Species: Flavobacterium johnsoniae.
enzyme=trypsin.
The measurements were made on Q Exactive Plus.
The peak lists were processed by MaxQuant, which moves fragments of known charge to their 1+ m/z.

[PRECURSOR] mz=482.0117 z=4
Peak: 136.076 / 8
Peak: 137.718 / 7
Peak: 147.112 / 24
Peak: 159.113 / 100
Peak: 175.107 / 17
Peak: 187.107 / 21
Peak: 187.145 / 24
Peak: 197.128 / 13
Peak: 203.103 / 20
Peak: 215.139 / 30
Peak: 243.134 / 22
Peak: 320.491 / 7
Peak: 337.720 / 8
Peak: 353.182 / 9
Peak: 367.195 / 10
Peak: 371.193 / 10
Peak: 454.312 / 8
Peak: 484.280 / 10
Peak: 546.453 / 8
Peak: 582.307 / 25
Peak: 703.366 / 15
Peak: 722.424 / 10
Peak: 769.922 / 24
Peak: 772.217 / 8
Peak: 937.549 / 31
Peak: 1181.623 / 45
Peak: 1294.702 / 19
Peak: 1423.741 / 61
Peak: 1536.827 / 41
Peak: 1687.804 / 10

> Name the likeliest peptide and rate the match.
SVTTIEIEDSKINKGYK (prob. 0.99)

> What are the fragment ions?
136.076 is Y immonium, 147.112 is y1+, 159.113 is a2+, 175.107 is internal TT-CO, 187.107 is b2+, 187.145 is internal TI-CO, 197.128 is internal TI-H2O, 203.103 is internal TT, 215.139 is internal TI, 243.134 is internal IE, 367.195 is y3+, 371.193 is b4-H2O+, 484.280 is b5-H2O+, 582.307 is y10-H2O++, 703.366 is y12-H2O++, 722.424 is y6+, 937.549 is y8+, 1181.623 is y10+, 1294.702 is y11+, 1423.741 is y12+, 1536.827 is y13+